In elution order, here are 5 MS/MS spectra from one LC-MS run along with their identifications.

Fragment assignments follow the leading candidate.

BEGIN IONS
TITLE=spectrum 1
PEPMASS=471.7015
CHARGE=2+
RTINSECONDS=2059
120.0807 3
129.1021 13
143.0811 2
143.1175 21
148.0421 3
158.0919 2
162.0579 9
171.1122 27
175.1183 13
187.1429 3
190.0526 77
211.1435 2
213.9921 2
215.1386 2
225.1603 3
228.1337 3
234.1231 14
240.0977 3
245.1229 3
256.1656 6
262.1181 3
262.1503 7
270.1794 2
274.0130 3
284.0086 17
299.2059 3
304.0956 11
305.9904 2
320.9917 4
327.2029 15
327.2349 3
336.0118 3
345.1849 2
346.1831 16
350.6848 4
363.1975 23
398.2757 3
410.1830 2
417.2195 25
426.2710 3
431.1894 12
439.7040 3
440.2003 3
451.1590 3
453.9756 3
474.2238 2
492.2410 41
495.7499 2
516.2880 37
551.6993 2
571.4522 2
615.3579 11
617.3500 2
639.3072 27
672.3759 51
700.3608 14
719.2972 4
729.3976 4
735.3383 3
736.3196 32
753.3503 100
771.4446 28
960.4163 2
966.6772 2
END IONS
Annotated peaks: 175.1183 (y1), 262.1503 (y2), 363.1975 (y3), 492.2410 (y4), 639.3072 (y5), 753.3503 (y6), 190.0526 (b1), 304.0956 (b2), 451.1590 (b3), 158.0919 (y1-NH3), 245.1229 (y2-NH3), 345.1849 (y3-H2O), 735.3383 (y6-H2O), 736.3196 (y6-NH3), 240.0977 (b2-CH4SO), 162.0579 (a1), 439.7040 (parent-CH4SO²⁺), 234.1231 (internal-NF-CO), 262.1181 (internal-NF), 120.0807 (immonium F)
Proposed peptide: (ac)-M(ox)NFETSR [0.99]

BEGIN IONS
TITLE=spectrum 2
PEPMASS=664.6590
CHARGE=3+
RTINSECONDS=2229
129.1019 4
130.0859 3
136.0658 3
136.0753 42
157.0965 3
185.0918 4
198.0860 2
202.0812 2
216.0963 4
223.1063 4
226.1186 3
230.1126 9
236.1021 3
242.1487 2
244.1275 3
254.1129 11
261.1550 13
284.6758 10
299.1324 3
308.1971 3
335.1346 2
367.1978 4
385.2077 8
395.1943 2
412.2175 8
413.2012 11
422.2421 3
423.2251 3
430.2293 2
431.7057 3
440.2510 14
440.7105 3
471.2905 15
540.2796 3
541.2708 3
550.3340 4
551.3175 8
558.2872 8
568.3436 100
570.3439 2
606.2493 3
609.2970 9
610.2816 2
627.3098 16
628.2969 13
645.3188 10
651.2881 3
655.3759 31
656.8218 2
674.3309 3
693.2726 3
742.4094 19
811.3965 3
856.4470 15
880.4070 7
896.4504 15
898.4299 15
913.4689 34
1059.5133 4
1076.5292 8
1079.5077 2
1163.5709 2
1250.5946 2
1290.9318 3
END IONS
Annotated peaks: 261.1550 (y2), 471.2905 (y4), 568.3436 (y5), 284.6758 (y5²⁺), 655.3759 (y6), 742.4094 (y7), 856.4470 (y8), 913.4689 (y9), 1076.5292 (y10), 1163.5709 (y11), 1250.5946 (y12), 674.3309 (y13²⁺), 230.1126 (b2), 430.2293 (b4), 558.2872 (b5), 645.3188 (b6), 1079.5077 (b10), 129.1019 (y1-H2O), 130.0859 (y1-NH3), 244.1275 (y2-NH3), 551.3175 (y5-NH3), 896.4504 (y9-NH3), 1059.5133 (y10-NH3), 299.1324 (b3-H2O), 412.2175 (b4-H2O), 413.2012 (b4-NH3), 540.2796 (b5-H2O), 627.3098 (b6-H2O), 628.2969 (b6-NH3), 811.3965 (b8-H2O), 898.4299 (b9-H2O), 157.0965 (internal-SP-CO), 185.0918 (internal-SP), 198.0860 (internal-QS-H2O), 202.0812 (internal-NS), 216.0963 (internal-QS), 242.1487 (internal-IQ), 308.1971 (internal-PPL), 335.1346 (internal-YGN), 422.2421 (internal-PPLN), 606.2493 (internal-PSSYGN), 136.0753 (immonium Y)
Proposed peptide: QTSIQSPSSYGNSSPPLNK [0.99]

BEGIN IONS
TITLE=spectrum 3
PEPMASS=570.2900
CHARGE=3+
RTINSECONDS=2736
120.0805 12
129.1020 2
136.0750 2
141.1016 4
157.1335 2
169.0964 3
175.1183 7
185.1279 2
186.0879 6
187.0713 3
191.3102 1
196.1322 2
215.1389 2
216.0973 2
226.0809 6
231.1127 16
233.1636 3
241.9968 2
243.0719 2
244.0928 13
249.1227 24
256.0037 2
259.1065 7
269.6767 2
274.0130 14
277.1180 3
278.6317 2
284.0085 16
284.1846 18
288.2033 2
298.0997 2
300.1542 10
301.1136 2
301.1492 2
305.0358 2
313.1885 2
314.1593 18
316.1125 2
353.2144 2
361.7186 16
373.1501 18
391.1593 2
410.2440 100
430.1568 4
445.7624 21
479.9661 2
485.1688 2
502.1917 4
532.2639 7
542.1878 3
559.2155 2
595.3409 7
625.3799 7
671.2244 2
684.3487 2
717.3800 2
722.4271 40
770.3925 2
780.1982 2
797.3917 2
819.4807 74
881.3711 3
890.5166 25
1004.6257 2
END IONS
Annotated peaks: 175.1183 (y1), 288.2033 (y2), 269.6767 (y4²⁺), 625.3799 (y5), 313.1885 (y5²⁺), 722.4271 (y6), 361.7186 (y6²⁺), 819.4807 (y7), 410.2440 (y7²⁺), 890.5166 (y8), 445.7624 (y8²⁺), 595.3409 (y11²⁺), 277.1180 (b2), 391.1593 (b3), 259.1065 (b2-H2O), 373.1501 (b3-H2O), 502.1917 (b4-H2O), 559.2155 (b5-H2O), 249.1227 (a2), 141.1016 (internal-AP-CO), 157.1335 (internal-IA-CO), 169.0964 (internal-AP), 185.1279 (internal-IA), 187.0713 (internal-EG), 216.0973 (internal-NE-CO), 226.0809 (internal-NE-H2O), 244.0928 (internal-NE), 298.0997 (internal-EGQ(deam)-H2O), 300.1542 (internal-GQ(deam)I), 301.1136 (internal-NEG), 316.1125 (internal-EGQ(deam)), 430.1568 (internal-NEGQ(deam)), 120.0805 (immonium F)
Proposed peptide: EFNEGQ(deam)IAPPSHLIR [0.99]

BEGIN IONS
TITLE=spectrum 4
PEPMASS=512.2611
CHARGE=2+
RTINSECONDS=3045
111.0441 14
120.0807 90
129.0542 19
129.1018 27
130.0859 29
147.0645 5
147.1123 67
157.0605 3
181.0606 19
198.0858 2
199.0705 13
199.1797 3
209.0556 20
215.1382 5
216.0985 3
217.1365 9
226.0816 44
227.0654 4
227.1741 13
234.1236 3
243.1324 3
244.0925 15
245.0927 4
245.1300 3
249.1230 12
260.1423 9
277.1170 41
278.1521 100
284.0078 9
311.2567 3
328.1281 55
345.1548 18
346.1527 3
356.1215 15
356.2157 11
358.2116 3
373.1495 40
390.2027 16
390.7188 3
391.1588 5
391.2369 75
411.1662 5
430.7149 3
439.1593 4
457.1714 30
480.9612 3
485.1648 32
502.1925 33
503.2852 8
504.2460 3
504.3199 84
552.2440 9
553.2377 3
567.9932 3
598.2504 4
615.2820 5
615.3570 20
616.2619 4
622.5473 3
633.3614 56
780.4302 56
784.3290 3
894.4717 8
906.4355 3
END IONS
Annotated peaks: 147.1123 (y1), 278.1521 (y2), 391.2369 (y3), 504.3199 (y4), 633.3614 (y5), 780.4302 (y6), 390.7188 (y6²⁺), 894.4717 (y7), 244.0925 (b2), 391.1588 (b3), 129.1018 (y1-H2O), 130.0859 (y1-NH3), 260.1423 (y2-H2O), 615.3570 (y5-H2O), 226.0816 (b2-H2O), 227.0654 (b2-NH3), 373.1495 (b3-H2O), 502.1925 (b4-H2O), 616.2619 (b5-NH3), 216.0985 (a2), 199.1797 (internal-IL-CO), 215.1382 (internal-EI-CO), 217.1365 (internal-LM-CO), 227.1741 (internal-IL), 243.1324 (internal-EI), 245.1300 (internal-LM), 249.1230 (internal-FE-CO), 277.1170 (internal-FE), 356.2157 (internal-EIL), 390.2027 (internal-FEI), 503.2852 (internal-FEIL), 504.2460 (internal-NFEI), 120.0807 (immonium F)
Proposed peptide: ENFEILMK [0.99]

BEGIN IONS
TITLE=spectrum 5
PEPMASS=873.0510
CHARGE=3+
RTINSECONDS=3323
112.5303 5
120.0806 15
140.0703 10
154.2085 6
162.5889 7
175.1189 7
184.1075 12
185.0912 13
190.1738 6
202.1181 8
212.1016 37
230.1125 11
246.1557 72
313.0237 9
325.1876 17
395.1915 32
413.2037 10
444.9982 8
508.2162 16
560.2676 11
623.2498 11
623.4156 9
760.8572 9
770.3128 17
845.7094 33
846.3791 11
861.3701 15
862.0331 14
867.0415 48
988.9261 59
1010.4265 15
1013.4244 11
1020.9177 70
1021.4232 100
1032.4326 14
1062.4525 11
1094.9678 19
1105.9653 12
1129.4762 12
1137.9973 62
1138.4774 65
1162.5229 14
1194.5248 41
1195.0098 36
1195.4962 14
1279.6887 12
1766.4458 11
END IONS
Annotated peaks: 175.1189 (y1), 246.1557 (y2), 508.2162 (y4), 623.2498 (y5), 770.3128 (y6), 1020.9177 (y16²⁺), 1137.9973 (y18²⁺), 1194.5248 (y19²⁺), 230.1125 (b2), 1013.4244 (y8-H2O), 988.9261 (y16-CH4SO²⁺), 1129.4762 (y18-NH3²⁺), 1162.5229 (y19-CH4SO²⁺), 212.1016 (b2-H2O), 325.1876 (b3-H2O), 413.2037 (b4-NH3), 560.2676 (b5-NH3), 202.1181 (a2), 867.0415 (parent-H2O³⁺), 120.0806 (immonium F), 1021.4232 (y16²⁺ iso1)
Proposed peptide: QTISFPPRDEWNDFNFDM(ox)DAR [0.90]

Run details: In terms of species, the sample is from Homo sapiens. The protease used was trypsin. The fragments were produced by HCD.